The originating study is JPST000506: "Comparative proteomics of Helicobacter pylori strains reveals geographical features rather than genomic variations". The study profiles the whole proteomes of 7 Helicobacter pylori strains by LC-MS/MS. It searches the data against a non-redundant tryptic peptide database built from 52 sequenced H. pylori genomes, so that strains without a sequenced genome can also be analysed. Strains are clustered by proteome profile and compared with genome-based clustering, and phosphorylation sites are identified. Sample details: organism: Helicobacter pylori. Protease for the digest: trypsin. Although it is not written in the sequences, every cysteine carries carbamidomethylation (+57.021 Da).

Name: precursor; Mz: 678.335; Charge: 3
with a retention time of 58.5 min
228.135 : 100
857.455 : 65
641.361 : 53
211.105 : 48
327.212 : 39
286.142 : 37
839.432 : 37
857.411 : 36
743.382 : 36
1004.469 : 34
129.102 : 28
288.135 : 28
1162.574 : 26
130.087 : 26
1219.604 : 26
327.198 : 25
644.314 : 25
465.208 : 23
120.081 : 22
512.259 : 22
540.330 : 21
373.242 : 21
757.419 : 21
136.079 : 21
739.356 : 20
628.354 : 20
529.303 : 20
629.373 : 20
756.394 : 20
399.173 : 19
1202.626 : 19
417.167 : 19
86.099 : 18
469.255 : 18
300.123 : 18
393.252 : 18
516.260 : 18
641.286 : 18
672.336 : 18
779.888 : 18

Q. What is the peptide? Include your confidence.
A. VQVMGIDAGGTM(+15.99)TDTFFVK
How sure: high, 98%

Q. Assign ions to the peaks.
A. 86.099 = imm. L/I, 120.081 = imm. F, 129.102 = y1-H2O, 130.087 = y1-NH3, 211.105 = b2-NH3, 228.135 = b2, 286.142 = internal-GID, 327.198 = b3, 393.252 = y3, 628.354 = b6, 641.361 = y5, 672.336 = precursor-H2O^3, 739.356 = y6-NH3, 743.382 = b7, 756.394 = y6, 839.432 = y7-H2O, 857.455 = y7, 1004.469 = y8

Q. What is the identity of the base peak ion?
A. The peak at m/z 228.135 is assigned to b2, which represents the first 2 residues (VQ), charge 1+.

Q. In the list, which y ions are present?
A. y3, y5, y6, y7 and y8.

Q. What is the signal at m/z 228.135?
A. You are looking at b2 at m/z 228.135, which corresponds to the first 2 residues (VQ), charge 1+.

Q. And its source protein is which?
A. Acetone carboxylase subunit beta (BB406_06760, A0AAE5P038, Helicobacter pylori), residues 6 to 24 (shared; other genes: 32).